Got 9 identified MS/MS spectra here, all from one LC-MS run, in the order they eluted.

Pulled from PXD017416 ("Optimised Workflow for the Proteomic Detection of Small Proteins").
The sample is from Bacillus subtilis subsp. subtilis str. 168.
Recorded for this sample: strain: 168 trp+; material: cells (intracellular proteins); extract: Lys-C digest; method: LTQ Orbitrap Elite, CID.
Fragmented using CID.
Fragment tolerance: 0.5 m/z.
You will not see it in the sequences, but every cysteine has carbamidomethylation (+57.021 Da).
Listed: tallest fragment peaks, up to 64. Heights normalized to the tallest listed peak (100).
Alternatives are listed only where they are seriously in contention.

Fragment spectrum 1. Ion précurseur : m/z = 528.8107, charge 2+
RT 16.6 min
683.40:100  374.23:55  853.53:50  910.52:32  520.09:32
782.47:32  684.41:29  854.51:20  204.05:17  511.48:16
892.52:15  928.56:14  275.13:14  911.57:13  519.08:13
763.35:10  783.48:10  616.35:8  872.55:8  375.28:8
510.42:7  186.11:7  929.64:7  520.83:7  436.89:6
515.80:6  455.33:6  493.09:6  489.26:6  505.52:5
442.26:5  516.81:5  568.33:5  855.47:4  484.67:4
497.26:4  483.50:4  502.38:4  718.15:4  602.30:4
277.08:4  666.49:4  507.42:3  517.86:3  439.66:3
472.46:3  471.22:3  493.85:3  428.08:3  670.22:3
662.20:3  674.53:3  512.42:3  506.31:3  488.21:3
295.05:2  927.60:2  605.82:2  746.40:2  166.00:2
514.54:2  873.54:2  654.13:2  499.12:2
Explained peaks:
* 204.05 = y2
* 275.13 = y3
* 374.23 = y4
* 489.26 = y5
* 602.30 = y6
* 872.55 = y8
* 455.33 = b4
* 568.33 = b5
* 683.40 = b6
* 782.47 = b7
* 853.53 = b8
* 910.52 = b9
* 186.11 = y2-18
* 471.22 = y5-18
* 892.52 = b9-18
* 520.09 = p-18^2
* 375.28 = y4 isotope
* 684.41 = b6 isotope
* 783.48 = b7 isotope
* 873.54 = y8 isotope
* 911.57 = b9 isotope
Ranking:
#1 ALNRLDVAGK: secure, 99%

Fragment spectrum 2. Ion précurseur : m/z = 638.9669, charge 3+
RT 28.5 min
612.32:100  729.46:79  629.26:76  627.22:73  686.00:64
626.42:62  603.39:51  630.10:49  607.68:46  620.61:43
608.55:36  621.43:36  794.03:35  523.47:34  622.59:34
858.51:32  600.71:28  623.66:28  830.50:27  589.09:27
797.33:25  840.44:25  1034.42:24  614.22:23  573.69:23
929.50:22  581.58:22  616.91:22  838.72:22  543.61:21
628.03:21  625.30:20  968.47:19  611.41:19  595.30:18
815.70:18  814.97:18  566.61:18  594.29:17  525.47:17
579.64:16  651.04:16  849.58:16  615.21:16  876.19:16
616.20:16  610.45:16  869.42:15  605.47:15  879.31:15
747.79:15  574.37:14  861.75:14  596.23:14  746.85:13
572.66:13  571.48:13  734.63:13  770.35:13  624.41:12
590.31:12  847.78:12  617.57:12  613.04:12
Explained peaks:
* 929.50 = y8
* 600.71 = y11^2
* 686.00 = y13^2
* 729.46 = y14^2
* 794.03 = y15^2
* 858.51 = y16^2
* 543.61 = y10^2 or b11^2
* 830.50 = y7 or b8
* 849.58 = b16^2 or y16-18^2
Ranking:
#1 QAEESGLDGVVCSVHEAK: probable, 90%

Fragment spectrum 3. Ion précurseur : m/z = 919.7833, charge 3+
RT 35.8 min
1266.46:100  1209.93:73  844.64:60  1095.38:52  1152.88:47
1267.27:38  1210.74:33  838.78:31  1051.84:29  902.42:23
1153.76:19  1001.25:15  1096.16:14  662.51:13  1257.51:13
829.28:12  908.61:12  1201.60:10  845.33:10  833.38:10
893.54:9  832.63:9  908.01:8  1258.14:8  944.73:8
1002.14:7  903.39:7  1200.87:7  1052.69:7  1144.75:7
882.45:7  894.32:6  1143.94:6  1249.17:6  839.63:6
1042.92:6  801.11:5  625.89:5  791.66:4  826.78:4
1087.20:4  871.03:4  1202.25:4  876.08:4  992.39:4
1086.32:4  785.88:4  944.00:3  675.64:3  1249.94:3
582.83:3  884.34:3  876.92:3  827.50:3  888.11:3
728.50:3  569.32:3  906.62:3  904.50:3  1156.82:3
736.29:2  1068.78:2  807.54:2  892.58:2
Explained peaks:
* 829.28 = y15^2
* 893.54 = y16^2
* 944.00 = y17^2
* 1001.25 = y18^2
* 1051.84 = y19^2
* 1095.38 = y20^2
* 1152.88 = y21^2
* 1209.93 = y22^2
* 1266.46 = y23^2
* 844.64 = y23^3
* 569.32 = b5
* 1257.51 = y23-18^2 or y23-17^2
Ranking:
#1 LILNDSTNTESGYVSNQTRTDLMGK: secure, 99%

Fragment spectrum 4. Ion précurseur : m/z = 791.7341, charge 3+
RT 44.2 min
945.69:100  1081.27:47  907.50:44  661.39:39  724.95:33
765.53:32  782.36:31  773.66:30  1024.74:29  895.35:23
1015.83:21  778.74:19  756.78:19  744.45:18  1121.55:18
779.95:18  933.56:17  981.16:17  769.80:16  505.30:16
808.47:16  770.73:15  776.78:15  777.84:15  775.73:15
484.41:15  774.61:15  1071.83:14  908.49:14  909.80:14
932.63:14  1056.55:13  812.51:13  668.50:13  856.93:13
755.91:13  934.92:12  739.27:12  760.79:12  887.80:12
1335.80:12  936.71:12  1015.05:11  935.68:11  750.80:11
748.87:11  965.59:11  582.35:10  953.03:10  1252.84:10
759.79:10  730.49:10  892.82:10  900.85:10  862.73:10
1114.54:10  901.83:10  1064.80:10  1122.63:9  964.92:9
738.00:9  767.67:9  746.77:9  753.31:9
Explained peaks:
* 505.30 = y4
* 661.39 = y6
* 808.47 = y7
* 907.50 = y8
* 1121.55 = y10
* 945.69 = y17^2
* 981.16 = y18^2
* 1081.27 = y20^2
* 484.41 = b5
* 1252.84 = b12
* 856.93 = b16^2
* 1056.55 = b20^2
* 724.95 = b14-18^2
* 1024.74 = y19^2 or b10
* 908.49 = y8 isotope
* 1122.63 = y10 isotope
Ranking:
#1 VIISAPANEEDITIVM(ox)GVNEDK: probable, 90%

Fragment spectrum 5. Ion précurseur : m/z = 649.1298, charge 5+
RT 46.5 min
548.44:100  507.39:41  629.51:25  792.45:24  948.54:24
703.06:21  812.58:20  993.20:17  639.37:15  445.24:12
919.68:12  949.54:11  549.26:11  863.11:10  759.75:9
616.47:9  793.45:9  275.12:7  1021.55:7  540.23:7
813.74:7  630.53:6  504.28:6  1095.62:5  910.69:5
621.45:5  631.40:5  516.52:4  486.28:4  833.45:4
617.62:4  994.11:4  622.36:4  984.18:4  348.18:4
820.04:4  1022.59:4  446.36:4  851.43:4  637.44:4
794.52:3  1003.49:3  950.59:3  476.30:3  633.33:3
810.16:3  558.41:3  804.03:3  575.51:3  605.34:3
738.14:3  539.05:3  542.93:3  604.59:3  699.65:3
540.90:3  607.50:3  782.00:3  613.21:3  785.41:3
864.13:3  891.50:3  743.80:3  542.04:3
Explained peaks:
* 785.41 = y7
* 812.58 = y14^2
* 863.11 = y15^2
* 919.68 = y16^2
* 993.20 = y17^2
* 507.39 = b9^2
* 629.51 = b11^2
* 703.06 = b12^2
* 759.75 = b13^2
Ranking:
#1 RSERGVITNPFFLTPDHQVFDAEHLMGK: probable, 90%

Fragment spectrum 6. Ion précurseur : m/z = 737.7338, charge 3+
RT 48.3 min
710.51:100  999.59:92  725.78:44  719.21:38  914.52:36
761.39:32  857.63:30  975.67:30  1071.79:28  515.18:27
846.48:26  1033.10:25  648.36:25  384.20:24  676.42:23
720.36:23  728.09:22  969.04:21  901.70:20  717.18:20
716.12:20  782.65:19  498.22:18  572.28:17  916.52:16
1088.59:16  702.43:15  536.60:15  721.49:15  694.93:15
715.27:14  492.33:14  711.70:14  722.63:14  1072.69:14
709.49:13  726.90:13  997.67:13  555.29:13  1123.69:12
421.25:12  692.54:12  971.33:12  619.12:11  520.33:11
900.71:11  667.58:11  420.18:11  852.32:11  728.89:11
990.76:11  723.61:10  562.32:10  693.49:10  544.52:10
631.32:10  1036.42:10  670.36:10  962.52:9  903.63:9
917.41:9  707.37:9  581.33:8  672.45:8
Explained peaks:
* 520.33 = y5
* 648.36 = y6
* 761.39 = y7
* 1088.59 = y10
* 857.63 = y16^2
* 914.52 = y17^2
* 999.59 = y19^2
* 384.20 = b4
* 498.22 = b5
* 1123.69 = b11
* 562.32 = b11^2
* 619.12 = b12^2
* 676.42 = b13^2
* 725.78 = b14^2
* 782.65 = b15^2
* 846.48 = b16^2
* 903.63 = b17^2
* 969.04 = b18^2
* 997.67 = b19^2
* 1033.10 = b20^2
* 631.32 = y6-17
Ranking:
#1 NVGLNPTRTGIIDVLQNMGAK: secure, 99%

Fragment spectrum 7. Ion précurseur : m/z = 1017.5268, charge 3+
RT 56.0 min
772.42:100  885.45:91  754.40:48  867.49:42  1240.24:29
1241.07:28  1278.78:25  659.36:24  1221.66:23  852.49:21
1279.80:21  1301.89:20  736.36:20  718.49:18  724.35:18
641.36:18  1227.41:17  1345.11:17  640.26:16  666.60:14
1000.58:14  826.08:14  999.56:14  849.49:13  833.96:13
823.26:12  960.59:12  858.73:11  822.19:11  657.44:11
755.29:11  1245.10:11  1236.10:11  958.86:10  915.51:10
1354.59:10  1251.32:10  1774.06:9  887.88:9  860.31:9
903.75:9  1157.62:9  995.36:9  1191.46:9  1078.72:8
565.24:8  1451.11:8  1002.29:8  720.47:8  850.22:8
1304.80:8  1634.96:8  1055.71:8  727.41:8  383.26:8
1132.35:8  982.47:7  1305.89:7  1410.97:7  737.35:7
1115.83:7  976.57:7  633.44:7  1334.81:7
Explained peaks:
* 633.44 = y6
* 720.47 = y7
* 1221.66 = y12
* 1334.81 = y13
* 852.49 = y17^2
* 823.26 = b14^2
* 958.86 = b17^2
* 1245.10 = b23^2
* 1301.89 = b24^2
* 1345.11 = b25^2
* 1236.10 = b23-18^2
* 915.51 = b16^2 or y9-17
Ranking:
#1 EIYLTIQEENNRAAALSSDVISALSSQK: probable, 90%

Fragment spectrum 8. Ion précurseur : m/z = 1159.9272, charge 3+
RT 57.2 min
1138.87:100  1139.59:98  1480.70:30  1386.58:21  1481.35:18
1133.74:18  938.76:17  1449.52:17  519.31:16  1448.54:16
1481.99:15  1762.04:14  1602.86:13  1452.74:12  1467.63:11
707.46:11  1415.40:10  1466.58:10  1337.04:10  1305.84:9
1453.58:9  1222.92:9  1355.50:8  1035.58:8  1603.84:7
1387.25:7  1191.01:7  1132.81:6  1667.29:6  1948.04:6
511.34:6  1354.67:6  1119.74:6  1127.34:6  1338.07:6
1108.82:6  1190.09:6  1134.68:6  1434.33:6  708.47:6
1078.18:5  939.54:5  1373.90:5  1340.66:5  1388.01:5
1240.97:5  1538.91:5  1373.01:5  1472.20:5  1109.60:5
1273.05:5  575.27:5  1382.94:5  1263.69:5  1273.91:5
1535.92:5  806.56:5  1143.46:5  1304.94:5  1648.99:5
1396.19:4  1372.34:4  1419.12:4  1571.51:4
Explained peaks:
* 519.31 = y4
* 707.46 = y6
* 806.56 = y7
* 1035.58 = y9
* 938.76 = y16^2
* 1138.87 = y20^2
* 1452.74 = y26^2
* 575.27 = b5
* 1602.86 = b15
* 1337.04 = b24^2
* 1480.70 = b27^2
* 1263.69 = b23-18^2
* 708.47 = y6 isotope
* 1603.84 = b15 isotope
Ranking:
#1 VRGM(ox)DIVIVTTANTDEEARELLTQVGMPFQK: probable, 90%

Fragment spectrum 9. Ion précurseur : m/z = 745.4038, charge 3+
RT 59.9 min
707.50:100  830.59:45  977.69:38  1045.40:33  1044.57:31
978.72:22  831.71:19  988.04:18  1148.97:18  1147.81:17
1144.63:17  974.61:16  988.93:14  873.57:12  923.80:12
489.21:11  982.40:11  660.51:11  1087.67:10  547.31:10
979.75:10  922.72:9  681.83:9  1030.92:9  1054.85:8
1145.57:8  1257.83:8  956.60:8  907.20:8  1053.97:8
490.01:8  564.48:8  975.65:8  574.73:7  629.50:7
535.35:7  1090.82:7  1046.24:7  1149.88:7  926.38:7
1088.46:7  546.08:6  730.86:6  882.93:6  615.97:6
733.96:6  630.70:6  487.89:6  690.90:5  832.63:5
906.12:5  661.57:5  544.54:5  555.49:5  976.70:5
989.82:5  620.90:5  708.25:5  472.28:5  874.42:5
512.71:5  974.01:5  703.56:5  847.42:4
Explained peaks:
* 547.31 = y4
* 660.51 = y5
* 830.59 = y7
* 977.69 = y8
* 1090.82 = y9
* 546.08 = y9^2
* 1147.81 = y10
* 681.83 = y12^2
* 982.40 = y18^2
* 707.50 = y19^3
* 472.28 = b4
* 974.61 = b9
* 487.89 = b9^2
* 1087.67 = b10
* 544.54 = b10^2
* 1144.63 = b11
* 1257.83 = b12
* 629.50 = b12^2
* 922.72 = b17^2
* 988.04 = b18^2
* 1044.57 = b19^2
* 956.60 = b9-18
* 661.57 = y5 isotope
* 831.71 = y7 isotope
* 975.65 = b9 isotope
* 978.72 = y8 isotope
* 1145.57 = b11 isotope
Ranking:
#1 DRAEASNETIGLFGLLRMLK: secure, 99%